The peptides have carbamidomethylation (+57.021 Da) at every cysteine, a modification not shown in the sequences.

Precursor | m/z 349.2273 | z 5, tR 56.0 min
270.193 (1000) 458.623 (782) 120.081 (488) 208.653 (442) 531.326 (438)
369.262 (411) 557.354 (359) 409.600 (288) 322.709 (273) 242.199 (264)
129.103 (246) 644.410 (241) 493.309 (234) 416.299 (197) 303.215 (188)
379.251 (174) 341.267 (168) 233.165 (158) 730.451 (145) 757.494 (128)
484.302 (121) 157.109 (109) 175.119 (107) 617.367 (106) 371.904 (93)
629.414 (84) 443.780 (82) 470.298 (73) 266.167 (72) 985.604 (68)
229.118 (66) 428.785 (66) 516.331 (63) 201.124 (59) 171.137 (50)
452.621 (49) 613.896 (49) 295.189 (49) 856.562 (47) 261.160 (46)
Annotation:
mz,ion
270.193,b2
458.623,y11^3+
120.081,Imm-F
208.653,y3^2+
531.326,y4
369.262,b3
557.354,y9^2+
409.600,y10^3+
322.709,y5^2+
242.199,a2
644.410,y5
493.309,b8^2+
416.299,y3
303.215,y2
341.267,a3
233.165,int. FL-CO
157.109,y1-H2O
175.119,y1
371.904,y9^3+
629.414,b5
443.780,b7^2+
470.298,int. LKEV
266.167,y4^2+
229.118,int. EV
428.785,y7^2+
516.331,b4
201.124,int. EV-CO
613.896,y10^2+
856.562,y7
261.160,int. FL
Possible identities: {"RLVFLKEVLLDIKR": 0.99}
Modified residues: none
Chemical formula: C82H144N22O19
Calculated mass: 1741.0978 Da
Precursor error: +1.3 ppm
Backbone bonds with an ion: 11 of 13
Protein: Protein kinase C and casein kinase substrate in neurons protein 1 (PACSIN1, Q9BY11)
Location: 241-254
Observed mass: 1741.100 Da
Order not fixed by the main ion series: R1-L2, K6-E7

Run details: Sample species: Homo sapiens. The protein sample was treated with trypsin for digestion. Peptide fragmentation: HCD.